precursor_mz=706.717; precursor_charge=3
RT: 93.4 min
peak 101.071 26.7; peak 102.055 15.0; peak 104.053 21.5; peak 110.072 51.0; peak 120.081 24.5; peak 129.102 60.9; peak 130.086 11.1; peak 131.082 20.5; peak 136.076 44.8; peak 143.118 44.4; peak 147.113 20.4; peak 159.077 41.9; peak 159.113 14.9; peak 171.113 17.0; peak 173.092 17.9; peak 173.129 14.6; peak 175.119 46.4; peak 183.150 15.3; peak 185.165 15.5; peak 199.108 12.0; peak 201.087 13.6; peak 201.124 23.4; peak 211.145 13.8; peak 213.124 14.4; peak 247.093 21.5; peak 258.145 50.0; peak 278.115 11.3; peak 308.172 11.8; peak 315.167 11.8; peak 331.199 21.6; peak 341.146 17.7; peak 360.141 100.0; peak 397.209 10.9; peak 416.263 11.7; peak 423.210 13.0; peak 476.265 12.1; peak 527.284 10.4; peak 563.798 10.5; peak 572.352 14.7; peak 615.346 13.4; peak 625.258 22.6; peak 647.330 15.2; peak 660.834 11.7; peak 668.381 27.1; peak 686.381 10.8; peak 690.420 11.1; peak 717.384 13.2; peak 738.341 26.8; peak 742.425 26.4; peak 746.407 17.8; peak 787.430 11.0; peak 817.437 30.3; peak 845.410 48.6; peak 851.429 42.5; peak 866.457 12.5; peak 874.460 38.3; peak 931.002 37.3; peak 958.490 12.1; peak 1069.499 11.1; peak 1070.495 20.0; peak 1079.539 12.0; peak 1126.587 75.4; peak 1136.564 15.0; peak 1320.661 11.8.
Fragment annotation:
102.055 E immonium
110.072 H immonium
131.082 a2
159.077 b2
175.119 y1
258.145 b3
308.172 internal IGH
315.167 internal LNS
423.210 y9++
563.798 y12++
660.834 y14++
717.384 y15++
817.437 y17++
845.410 y9
874.460 y18++
931.002 y19++
958.490 y10
1126.587 y12
1320.661 y14
Assignment: SAVLNSLIGHPALPTGEGGATR, 85%
Modified residues: none; Molecular formula: C91H152N28O30; Calculated monoisotopic mass: 2117.1229 Da; Precursor neutral mass: 2117.129 Da; Residues the ladder does not order: S1-A2, S6-L7, G9-H10, P11-A12, P14-T21

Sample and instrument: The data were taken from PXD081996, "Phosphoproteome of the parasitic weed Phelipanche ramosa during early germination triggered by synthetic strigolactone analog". Sample conditions: organism: Phelipanche ramosa; material: seeds. Proteolysis was carried out with trypsin. The instrument in this experiment was Orbitrap Exploris 240; ions were fragmented by HCD.